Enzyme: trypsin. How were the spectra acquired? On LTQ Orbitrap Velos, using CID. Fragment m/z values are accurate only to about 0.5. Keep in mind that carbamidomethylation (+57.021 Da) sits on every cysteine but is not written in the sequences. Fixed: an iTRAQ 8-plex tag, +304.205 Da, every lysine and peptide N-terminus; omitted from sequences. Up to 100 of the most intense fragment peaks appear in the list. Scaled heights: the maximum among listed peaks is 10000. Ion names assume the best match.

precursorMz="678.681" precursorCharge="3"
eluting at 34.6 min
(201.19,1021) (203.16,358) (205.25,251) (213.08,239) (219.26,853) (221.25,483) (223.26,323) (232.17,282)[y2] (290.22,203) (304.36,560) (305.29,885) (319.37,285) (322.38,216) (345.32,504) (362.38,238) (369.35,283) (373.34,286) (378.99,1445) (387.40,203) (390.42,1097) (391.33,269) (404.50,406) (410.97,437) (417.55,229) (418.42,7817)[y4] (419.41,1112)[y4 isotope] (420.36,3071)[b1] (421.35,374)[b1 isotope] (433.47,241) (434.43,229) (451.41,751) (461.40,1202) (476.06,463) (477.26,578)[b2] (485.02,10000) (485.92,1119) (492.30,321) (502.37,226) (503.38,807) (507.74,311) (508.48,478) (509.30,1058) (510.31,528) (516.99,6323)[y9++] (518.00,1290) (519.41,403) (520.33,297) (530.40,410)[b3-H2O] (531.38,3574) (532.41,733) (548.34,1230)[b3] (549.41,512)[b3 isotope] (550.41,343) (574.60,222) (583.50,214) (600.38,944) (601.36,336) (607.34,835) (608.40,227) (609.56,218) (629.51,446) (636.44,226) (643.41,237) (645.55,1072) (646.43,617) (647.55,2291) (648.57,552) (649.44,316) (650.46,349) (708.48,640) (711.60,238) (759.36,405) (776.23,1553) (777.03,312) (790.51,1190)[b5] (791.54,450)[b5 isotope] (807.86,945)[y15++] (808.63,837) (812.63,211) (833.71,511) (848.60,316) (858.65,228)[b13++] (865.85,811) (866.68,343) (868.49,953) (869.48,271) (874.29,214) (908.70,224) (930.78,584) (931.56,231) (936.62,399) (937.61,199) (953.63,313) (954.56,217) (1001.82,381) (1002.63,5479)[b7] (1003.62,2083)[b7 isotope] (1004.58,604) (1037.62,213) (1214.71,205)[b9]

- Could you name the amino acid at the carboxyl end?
  Residue: arginine (R).

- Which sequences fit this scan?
  DGAELPDPDRM[Oxidation]VVSGR
Estimated confidence: almost certain

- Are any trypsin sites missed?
  1 missed: after R10.

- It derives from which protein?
  Cell adhesion molecule 2 (Cadm2, Q1WIM2, Rattus norvegicus), residues 264 to 279.